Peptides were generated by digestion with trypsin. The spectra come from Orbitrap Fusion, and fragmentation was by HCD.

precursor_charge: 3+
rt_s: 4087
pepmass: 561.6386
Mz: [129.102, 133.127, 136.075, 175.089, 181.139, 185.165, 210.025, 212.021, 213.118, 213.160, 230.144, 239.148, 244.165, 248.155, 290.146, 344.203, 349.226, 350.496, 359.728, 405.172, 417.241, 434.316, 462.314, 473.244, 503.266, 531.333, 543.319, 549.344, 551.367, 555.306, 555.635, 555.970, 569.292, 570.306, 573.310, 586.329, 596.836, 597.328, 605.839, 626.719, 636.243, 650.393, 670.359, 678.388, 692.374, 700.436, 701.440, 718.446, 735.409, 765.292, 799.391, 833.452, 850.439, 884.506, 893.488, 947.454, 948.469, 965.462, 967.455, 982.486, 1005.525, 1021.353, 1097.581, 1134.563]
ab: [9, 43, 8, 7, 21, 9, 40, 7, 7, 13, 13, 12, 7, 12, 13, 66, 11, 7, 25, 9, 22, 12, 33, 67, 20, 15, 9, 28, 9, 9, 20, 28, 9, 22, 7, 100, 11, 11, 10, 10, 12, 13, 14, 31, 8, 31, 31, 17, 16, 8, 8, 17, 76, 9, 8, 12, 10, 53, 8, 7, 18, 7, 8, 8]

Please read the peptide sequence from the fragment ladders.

The neutral mass of the precursor (m/z 561.6386, 3+) is 1681.894 Da.

The y ladder begins at 19.018 (water plus a proton) and is read from the C-terminus:
y1 181.139: +162.121 = R(+6.02)
y2 344.203: +163.064 = Y
y3 473.244: +129.041 = E
y4 586.329: +113.085 = L/I
y5 718.446: +132.117 = K(+4.03)
y(n) 1005.525: +287.079 = a stretch that the mass alone does not identify
y(n) 1134.563: +129.038 = E
Remainder from the last y ion to MH+: 548.34 = a stretch that the mass alone does not identify

For the b series, read from the N-terminus and start from a proton (1.007):
b(n) 349.226: +348.219 = a stretch that the mass alone does not identify
b(n) 462.314: +113.088 = L/I
b(n) 549.344: +87.030 = S
b(n) 678.388: +129.044 = E
b(n) 735.409: +57.021 = G
b(n) 850.439: +115.030 = D
b(n) 965.462: +115.023 = D
b(n) 1097.581: +132.119 = K(+4.03)

These singly charged ions give only part of the sequence: <348.219>LSEGDDK(+4.03)LEYR(+6.02). I and L are not distinguished.

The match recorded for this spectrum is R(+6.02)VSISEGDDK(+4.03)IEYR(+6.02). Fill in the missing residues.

348.219 = R(+6.02)VS (calculated 348.222)
Calculated mass 1681.898 Da; observed 1681.894 Da.

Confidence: high, 99%
Fragment matches:
136.075 → immonium Y
181.139 → y1
248.155 → int DK(+4.03)
344.203 → y2
349.226 → b3
359.728 → y5^2
417.241 → y6^2
434.316 → a4
462.314 → b4
473.244 → y3
503.266 → y8^2
531.333 → b5-H2O
549.344 → b5
555.635 → parent-H2O^3
555.970 → parent-NH3^3
586.329 → y4
596.836 → b11-H2O^2
597.328 → b11-NH3^2
605.839 → b11^2
650.393 → a6
670.359 → b12^2
678.388 → b6
700.436 → y5-H2O
718.446 → y5
735.409 → b7
850.439 → b8
947.454 → b9-H2O
965.462 → b9
1005.525 → y8
1097.581 → b10
1134.563 → y9